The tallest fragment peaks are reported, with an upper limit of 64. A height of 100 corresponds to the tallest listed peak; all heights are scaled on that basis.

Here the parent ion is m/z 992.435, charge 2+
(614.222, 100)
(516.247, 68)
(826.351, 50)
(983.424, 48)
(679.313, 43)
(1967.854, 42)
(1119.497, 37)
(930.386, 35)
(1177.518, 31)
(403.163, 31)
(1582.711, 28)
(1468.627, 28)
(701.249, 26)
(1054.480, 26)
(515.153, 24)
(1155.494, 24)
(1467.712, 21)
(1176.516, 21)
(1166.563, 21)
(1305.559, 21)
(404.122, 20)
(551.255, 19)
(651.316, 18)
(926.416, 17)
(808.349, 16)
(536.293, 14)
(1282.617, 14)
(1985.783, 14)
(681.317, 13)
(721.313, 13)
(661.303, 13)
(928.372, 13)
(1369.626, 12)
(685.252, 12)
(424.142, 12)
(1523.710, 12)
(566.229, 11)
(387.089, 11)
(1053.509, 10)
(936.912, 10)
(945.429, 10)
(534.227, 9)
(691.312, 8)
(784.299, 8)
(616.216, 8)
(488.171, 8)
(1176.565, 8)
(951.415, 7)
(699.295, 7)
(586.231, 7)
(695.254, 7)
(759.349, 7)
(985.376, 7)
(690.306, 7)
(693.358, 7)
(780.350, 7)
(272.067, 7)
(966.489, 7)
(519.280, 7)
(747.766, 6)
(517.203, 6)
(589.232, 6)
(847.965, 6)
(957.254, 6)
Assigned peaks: 272.067 -> b2-H2O, 403.163 -> b3, 516.247 -> b4, 519.280 -> internal-ELLY, 651.316 -> a5, 661.303 -> b5-H2O, 679.313 -> b5, 808.349 -> b6, 983.424 -> p-H2O++, 1119.497 -> y11, 1176.516 -> y12, 1305.559 -> y13, 1468.627 -> y14
Possible peptides:
#1 C[Carbamidomethyl]ELLYEGPGDDEAAM[Oxidation]GIK (strong, 90%)
PTMs: carbamidomethylation on C1 and oxidation on M15 | Cleavages seen: 5 of 17 | Neutral mass: 1982.855 Da | Residues whose order the peaks leave open: C1-L3, P8-K18

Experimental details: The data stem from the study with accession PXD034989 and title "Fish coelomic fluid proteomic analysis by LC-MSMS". Peptides were produced with trypsin as the protease. These spectra were measured on timsTOF Pro.